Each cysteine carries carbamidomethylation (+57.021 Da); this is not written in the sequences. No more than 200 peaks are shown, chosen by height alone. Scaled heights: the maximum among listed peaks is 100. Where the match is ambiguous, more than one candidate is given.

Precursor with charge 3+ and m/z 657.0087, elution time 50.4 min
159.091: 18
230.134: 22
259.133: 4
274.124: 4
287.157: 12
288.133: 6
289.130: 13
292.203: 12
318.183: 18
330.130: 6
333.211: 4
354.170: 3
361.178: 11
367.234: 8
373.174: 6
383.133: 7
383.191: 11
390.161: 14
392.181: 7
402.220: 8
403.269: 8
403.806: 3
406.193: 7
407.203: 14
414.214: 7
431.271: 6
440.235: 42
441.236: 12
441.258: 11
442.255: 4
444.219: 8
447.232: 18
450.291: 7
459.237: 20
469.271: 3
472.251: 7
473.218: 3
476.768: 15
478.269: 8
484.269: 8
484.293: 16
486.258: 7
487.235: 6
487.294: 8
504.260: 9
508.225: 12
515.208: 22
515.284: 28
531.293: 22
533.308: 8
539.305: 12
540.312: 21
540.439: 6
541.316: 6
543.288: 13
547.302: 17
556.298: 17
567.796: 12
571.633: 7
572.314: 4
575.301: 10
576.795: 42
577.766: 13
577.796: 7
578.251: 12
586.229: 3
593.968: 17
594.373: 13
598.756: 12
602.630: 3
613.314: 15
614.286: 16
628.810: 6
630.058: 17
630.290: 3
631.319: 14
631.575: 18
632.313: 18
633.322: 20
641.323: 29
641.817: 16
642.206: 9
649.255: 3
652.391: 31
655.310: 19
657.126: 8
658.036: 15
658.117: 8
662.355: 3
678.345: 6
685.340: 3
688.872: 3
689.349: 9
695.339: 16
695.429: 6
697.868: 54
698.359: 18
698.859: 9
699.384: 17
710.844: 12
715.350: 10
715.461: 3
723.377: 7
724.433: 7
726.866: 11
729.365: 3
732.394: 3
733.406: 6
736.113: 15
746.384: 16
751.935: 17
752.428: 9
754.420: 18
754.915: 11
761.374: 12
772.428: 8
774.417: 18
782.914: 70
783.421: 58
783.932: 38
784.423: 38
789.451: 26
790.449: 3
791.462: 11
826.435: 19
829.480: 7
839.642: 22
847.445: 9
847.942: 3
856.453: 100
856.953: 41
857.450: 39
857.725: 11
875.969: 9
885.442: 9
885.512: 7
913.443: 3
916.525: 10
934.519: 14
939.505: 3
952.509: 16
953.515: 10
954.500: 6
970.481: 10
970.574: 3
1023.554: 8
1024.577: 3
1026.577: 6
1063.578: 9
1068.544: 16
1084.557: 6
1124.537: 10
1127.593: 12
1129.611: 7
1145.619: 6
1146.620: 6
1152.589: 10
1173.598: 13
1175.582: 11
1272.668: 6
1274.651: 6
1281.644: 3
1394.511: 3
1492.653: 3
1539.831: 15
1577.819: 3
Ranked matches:
  AWFGLLEEAYHLVQHR (prob. 0.99)
PTMs: none | Matched intensity: 39% | Observed mass: 1968.004 Da | Stretches of unproven order: A1-W2, Q14-R16
Fragment annotation: 159.091 -> imm W; 230.134 -> a2; 318.183 -> y5-NH3++; 330.130 -> int(EEA); 414.214 -> int(YHL); 440.235 -> y3; 441.236 -> y3 M+1; 476.768 -> y7++; 504.260 -> int(WFGL); 539.305 -> y4; 547.302 -> a5; 567.796 -> y9-H2O++; 575.301 -> b5; 576.795 -> y9++; 632.313 -> y10-H2O++; 641.323 -> y10++; 652.391 -> y5; 688.872 -> y11-H2O++; 689.349 -> y11-NH3++; 697.868 -> y11++; 754.420 -> y12++; 754.915 -> y12++ M+1; 772.428 -> y6-NH3; 774.417 -> y13-NH3++; 782.914 -> y13++; 783.421 -> y13++ M+1; 789.451 -> y6; 790.449 -> y6 M+1; 847.445 -> y14-H2O++; 847.942 -> y14-H2O++ M+1; 856.453 -> y14++; 856.953 -> y14++ M+1; 857.450 -> y14++ M+2; 952.509 -> y7; 953.515 -> y7 M+1; 1023.554 -> y8; 1152.589 -> y9; 1281.644 -> y10

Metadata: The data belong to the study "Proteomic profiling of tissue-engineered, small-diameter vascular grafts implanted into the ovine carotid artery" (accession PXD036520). Sample origin: Ovis aries. The proteins underwent trypsin digestion. Analysis was carried out on timsTOF Pro.